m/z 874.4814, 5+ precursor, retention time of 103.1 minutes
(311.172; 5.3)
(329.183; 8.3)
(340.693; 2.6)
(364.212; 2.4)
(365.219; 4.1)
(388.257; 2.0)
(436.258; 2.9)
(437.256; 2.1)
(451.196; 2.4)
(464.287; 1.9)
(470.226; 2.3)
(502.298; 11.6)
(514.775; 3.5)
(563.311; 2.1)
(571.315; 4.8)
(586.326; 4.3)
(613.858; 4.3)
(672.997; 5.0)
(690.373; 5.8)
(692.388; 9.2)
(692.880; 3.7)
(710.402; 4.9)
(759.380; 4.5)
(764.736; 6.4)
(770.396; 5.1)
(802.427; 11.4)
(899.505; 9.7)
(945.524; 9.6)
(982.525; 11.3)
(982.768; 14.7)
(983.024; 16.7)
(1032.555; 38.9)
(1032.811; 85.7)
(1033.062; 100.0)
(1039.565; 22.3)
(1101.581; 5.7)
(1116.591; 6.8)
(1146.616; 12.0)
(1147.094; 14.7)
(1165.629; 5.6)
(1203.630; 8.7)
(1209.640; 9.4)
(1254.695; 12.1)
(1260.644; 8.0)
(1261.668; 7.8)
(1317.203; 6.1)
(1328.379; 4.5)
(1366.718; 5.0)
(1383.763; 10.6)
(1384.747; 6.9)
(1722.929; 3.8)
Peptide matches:
* LQSLSDDLRLLPALTVLDIHDNQLTSLPSAIRELDNLQK, 0.90
Modified residues: none
Elemental formula: C191H323N53O63
Matched intensity: 24%
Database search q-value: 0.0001
Protein: Leucine-rich repeat-containing protein 40 (Lrrc40, Q9CRC8)
Location: 94-132
Measured neutral mass: 4367.371 Da
Assignments:
  388.257 y3 +LQK
  502.298 y4 +N
  1383.763 y12
  692.388 y12++
  899.505 y16++
  1146.616 y20++
  764.736 y20+++
  802.427 y21+++ +I
  1260.644 y22++ +D
  1317.203 y23++ +L
  1366.718 y24++ +V
  329.183 b3 +LQS
  514.775 b9++
  571.315 b10++ +L
  1254.695 b11 +L
  311.172 b3-H2O
  1384.747 b25-NH3++

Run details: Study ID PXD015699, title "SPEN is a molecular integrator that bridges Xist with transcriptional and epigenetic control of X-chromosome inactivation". The material is from Mus musculus. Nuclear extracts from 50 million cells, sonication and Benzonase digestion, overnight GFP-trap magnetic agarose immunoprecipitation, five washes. Sample details: material: nuclear extract; extract: GFP-trap immunoprecipitate. The sample was digested using trypsin. The instrument was Q Exactive HF-X, and the fragmentation method was HCD.